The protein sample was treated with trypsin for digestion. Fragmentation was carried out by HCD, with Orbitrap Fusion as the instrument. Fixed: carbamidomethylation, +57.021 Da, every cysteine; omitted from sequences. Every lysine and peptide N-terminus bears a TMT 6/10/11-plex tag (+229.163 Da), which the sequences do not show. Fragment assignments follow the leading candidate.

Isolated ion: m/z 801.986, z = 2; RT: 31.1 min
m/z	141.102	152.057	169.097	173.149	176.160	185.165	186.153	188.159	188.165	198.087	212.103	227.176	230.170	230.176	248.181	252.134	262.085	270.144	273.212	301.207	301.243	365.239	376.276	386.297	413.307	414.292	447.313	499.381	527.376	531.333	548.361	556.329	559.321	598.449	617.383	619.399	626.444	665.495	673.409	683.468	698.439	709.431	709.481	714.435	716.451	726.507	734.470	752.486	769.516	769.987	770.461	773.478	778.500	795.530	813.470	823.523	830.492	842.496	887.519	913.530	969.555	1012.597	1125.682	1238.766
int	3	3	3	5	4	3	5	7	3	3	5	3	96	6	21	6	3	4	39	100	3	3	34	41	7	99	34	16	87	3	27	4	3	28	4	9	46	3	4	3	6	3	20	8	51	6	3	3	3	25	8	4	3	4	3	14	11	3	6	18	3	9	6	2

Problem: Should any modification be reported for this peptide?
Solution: Yes, it carries oxidation on M5.

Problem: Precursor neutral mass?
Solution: Result 1601.957 Da; calc: (m/z − 1.00728) × 2.

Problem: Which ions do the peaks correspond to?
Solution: 376.276 (y1), 447.313 (y2), 548.361 (y3), 619.399 (y4), 716.451 (y5), 830.492 (y6), 301.207 (b1), 414.292 (b2), 527.376 (b3), 626.444 (b4), 773.478 (b5), 887.519 (b6), 531.333 (y3-NH3), 698.439 (y5-H2O), 813.470 (y6-NH3), 913.530 (y7-CH4SO), 1012.597 (y8-CH4SO), 1125.682 (y9-CH4SO), 1238.766 (y10-CH4SO), 709.481 (b5-CH4SO), 823.523 (b6-CH4SO), 273.212 (a1), 386.297 (a2), 499.381 (a3), 598.449 (a4), 769.987 (prec-CH4SO²⁺), 141.102 (internal PA-CO), 169.097 (internal PA), 212.103 (internal NP), 227.176 (internal IL), 252.134 (internal PAT-H2O), 262.085 (internal M(+15.99)N), 270.144 (internal PAT), 230.170 (cleaved tag)

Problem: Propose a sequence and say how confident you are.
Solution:
- AILVM(+15.99)NPATAK | 99%

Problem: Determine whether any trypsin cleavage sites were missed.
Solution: No, none.

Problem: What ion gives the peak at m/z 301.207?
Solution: m/z 301.207 is identified as b1, representing the first residue (A), charge 1+.

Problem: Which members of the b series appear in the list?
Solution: b1, b2, b3, b4, b5 and b6.

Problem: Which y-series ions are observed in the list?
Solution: y1, y2, y3, y4, y5 and y6.